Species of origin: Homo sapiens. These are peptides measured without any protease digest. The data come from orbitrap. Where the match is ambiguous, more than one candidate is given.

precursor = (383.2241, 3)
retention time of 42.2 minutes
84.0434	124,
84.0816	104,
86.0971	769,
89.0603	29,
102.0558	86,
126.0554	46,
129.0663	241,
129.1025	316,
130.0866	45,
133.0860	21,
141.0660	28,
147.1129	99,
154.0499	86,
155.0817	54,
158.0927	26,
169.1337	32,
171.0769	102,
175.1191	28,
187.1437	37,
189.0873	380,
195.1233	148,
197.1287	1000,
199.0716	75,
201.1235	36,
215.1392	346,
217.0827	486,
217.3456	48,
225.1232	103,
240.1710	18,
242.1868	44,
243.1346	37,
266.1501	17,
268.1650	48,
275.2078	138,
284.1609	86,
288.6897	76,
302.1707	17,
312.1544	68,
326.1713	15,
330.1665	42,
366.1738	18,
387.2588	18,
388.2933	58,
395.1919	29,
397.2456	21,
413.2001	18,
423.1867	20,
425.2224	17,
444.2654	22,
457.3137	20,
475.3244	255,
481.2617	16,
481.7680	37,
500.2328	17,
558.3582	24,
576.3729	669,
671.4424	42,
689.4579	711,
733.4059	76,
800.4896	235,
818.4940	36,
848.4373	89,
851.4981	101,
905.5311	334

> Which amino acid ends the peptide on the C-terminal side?
The residue is lysine (K).

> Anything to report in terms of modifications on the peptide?
No, nothing to report.

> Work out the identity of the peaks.
- 84.0434: imm(E-18)
- 84.0816: imm(K-17)
- 86.0971: imm(L/I)
- 102.0558: a1
- 129.1025: y1-18
- 130.0866: y1-17
- 147.1129: y1
- 171.0769: internal TS-18
- 189.0873: internal TS
- 199.0716: internal SE-18
- 201.1235: internal IS
- 215.1392: a2
- 217.0827: internal SE
- 225.1232: b2-18
- 242.1868: internal IK
- 243.1346: b2
- 275.2078: y2
- 288.6897: y5^2
- 302.1707: a3
- 312.1544: b3-18
- 330.1665: b3
- 388.2933: y3
- 444.2654: y8-18^2
- 457.3137: y4-18
- 475.3244: y4
- 558.3582: y5-18
- 576.3729: y5
- 671.4424: y6-18
- 689.4579: y6
- 800.4896: y7-18
- 818.4940: y7
- 905.5311: y8

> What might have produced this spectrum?
EISEITSIKK
Estimated probability: 99%
Not ruled out: none

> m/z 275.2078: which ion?
The ion at m/z 275.2078 is y2, corresponding to the last 2 residues (KK), charge 1+.